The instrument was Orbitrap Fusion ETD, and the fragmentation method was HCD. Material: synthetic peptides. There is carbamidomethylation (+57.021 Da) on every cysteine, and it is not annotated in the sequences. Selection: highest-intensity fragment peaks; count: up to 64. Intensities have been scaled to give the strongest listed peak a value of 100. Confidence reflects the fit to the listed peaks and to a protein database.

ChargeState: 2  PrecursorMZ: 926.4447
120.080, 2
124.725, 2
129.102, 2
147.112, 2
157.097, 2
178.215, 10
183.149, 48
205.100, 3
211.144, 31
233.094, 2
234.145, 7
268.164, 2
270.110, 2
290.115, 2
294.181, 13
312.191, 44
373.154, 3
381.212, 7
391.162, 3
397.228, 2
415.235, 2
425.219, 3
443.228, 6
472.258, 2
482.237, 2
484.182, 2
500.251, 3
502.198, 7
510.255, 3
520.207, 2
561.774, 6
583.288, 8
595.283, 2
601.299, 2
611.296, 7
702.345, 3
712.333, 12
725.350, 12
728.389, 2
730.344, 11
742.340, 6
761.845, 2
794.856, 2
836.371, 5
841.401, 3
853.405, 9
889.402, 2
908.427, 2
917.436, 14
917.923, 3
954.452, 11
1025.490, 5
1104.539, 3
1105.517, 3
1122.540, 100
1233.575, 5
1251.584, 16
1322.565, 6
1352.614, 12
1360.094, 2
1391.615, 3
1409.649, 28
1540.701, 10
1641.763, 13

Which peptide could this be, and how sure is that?
PITMGTEPATQNTEFSK (confidence 99%)

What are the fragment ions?
120.080 [F immonium] | 129.102 [y1-H2O] | 147.112 [y1] | 183.149 [a2] | 205.100 [internal-TM-CO] | 211.144 [b2] | 233.094 [internal-TM] | 234.145 [y2] | 290.115 [internal-TMG] | 294.181 [b3-H2O] | 312.191 [b3] | 381.212 [y3] | 391.162 [internal-TMGT] | 415.235 [a4] | 425.219 [b4-H2O] | 443.228 [b4] | 472.258 [a5] | 482.237 [b5-H2O] | 500.251 [b5] | 510.255 [y4] | 561.774 [y10 2+] | 583.288 [b6-H2O] | 601.299 [b6] | 611.296 [y5] | 702.345 [a7] | 712.333 [b7-H2O] | 725.350 [y6] | 730.344 [b7] | 761.845 [y14-H2O 2+] | 836.371 [y7-NH3] | 853.405 [y7] | 917.436 [precursor-H2O 2+] | 917.923 [precursor-NH3 2+] | 954.452 [y8] | 1025.490 [y9] | 1104.539 [y10-H2O] | 1105.517 [y10-NH3] | 1122.540 [y10] | 1233.575 [y11-H2O] | 1251.584 [y11] | 1352.614 [y12] | 1409.649 [y13] | 1540.701 [y14]

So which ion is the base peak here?
It is y10 at m/z 1122.540: the last 10 residues (PATQNTEFSK), charge 1+.

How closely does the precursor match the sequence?
The mass error is +1.5 ppm, as the calculated m/z is 926.4433.

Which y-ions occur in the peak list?
y1, y2, y3, y4, y5, y6, y7, y8, y9, y10, y11, y12, y13 and y14.

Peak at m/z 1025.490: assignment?
The peak at m/z 1025.490 comes from y9, that is, the last 9 residues (ATQNTEFSK), charge 1+.